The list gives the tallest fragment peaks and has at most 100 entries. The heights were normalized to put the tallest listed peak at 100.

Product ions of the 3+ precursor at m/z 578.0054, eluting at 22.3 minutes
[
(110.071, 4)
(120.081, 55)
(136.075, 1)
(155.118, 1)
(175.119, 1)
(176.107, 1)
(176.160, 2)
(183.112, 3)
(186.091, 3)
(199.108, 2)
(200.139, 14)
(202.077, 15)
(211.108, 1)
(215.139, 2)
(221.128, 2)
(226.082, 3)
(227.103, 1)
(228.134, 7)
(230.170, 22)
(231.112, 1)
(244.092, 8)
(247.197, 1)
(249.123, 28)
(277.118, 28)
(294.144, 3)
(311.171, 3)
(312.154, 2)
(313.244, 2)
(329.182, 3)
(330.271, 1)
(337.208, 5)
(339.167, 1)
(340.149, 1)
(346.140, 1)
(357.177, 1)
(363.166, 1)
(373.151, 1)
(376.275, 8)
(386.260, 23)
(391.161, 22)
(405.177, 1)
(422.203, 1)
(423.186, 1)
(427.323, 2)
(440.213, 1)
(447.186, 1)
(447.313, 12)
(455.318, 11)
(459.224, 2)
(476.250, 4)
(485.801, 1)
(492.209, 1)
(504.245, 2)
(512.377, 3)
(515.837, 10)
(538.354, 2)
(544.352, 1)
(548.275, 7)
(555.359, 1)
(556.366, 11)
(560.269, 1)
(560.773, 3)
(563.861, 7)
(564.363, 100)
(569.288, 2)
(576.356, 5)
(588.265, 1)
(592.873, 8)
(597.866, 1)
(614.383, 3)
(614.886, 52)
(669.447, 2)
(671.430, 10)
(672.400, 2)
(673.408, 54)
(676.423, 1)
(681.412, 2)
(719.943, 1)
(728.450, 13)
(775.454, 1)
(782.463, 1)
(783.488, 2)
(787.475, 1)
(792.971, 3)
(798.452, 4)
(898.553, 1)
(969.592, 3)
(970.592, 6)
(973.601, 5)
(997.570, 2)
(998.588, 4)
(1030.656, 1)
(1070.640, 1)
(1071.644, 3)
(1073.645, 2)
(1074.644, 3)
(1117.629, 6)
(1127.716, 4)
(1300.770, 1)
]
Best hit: FENITPK(+229.16)PEAK(+229.16)
Match confidence: 0.99
Formula: C74[13C]8H132N16[15N]2O22 | Error: -1.7 ppm | Matched intensity: 75% | Bonds covered: 10 of 10 | Protein match: DUF4254 domain-containing protein (EU348_19860, A0A411DSK4) | Precursor neutral mass: 1730.994 Da | Residues whose order the peaks leave open: none
Fragment matches: 376.275 y1 +K(+229.16); 447.313 y2 +A; 576.356 y3 +E; 673.408 y4 +P; 337.208 y4^2; 515.837 y5^2 +K(+229.16); 1127.716 y6 +P; 564.363 y6^2; 614.886 y7^2 +T; 671.430 y8^2 +I; 728.450 y9^2 +N; 792.971 y10^2 +E; 277.118 b2 +FE; 391.161 b3 +N; 504.245 b4 +I; 555.359 y6-H2O^2; 719.943 y9-NH3^2; 373.151 b3-H2O; 588.265 b5-NH3; 249.123 a2; 363.166 a3; 476.250 a4; 199.108 internal-TP; 200.139 internal-NI-CO; 215.139 internal-IT; 226.082 internal-EN-H2O; 227.103 internal-PE; 228.134 internal-NI; 244.092 internal-EN; 311.171 internal-NIT-H2O; 329.182 internal-NIT; 339.167 internal-ENI-H2O; 357.177 internal-ENI; 427.323 internal-PK(+229.16)-CO; 455.318 internal-PK(+229.16); 538.354 internal-TPK(+229.16)-H2O; 556.366 internal-TPK(+229.16); 669.447 internal-ITPK(+229.16); 681.412 internal-PK(+229.16)PE; 120.081 imm F; 230.170 tag ion

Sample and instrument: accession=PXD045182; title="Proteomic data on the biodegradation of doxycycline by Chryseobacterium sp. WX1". Sample origin: Chryseobacterium sp. P567. enzyme=trypsin. Instrument used: Orbitrap Exploris 480. Fragmentation used: HCD.